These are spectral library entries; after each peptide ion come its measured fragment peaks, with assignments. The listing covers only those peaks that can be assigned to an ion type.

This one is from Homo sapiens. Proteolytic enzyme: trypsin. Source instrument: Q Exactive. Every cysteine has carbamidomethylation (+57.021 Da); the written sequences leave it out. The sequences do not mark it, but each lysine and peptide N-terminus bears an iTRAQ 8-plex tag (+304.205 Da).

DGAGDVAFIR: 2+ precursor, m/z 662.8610
158.09 19 y1-NH3
175.12 91 y1
271.18 18 y2-NH3
288.20 11 y2
418.24 11 y3-NH3
420.24 72 b1
477.26 13 b2
506.31 12 y4
548.30 10 b3
605.38 100 y5
720.34 53 b5
777.42 13 y7
819.41 17 b6
890.45 29 b7
905.48 85 y9
Confidence: 0.99

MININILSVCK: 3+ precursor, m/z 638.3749
133.04 12 imm(C(cam))
200.14 16 internal IN-CO
228.13 30 internal IN
305.21 30 tag ion
306.18 13 y2++
436.25 65 b1
451.32 92 y1
549.33 33 b2
611.35 56 y2
663.38 100 b3
710.41 15 y3
776.46 34 b4
797.45 30 y4
890.50 79 b5
1003.59 18 b6
Confidence: 0.99

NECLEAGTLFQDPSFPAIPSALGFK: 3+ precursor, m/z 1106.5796
141.10 22 internal PA-CO
157.10 11 internal PS-CO
167.08 35 internal PS-H2O
169.10 61 internal PA
185.09 21 internal PS
238.12 11 internal PSA-H2O
244.09 16 internal QD
256.13 14 internal PSA
276.13 14 internal FQ
282.18 15 internal PAI
305.21 15 tag ion
391.16 20 internal FQD
419.25 18 b1
451.31 48 y1
512.31 14 y7++
548.30 23 b2
598.39 14 y2
655.41 40 y3
708.32 18 b3
768.49 17 y4
821.41 18 b4
950.45 37 b5
1021.49 21 b6
1023.61 100 y7
1078.52 11 b7
1161.55 18 b8-H2O
1179.56 12 b8
1304.79 21 y10
Confidence: 0.99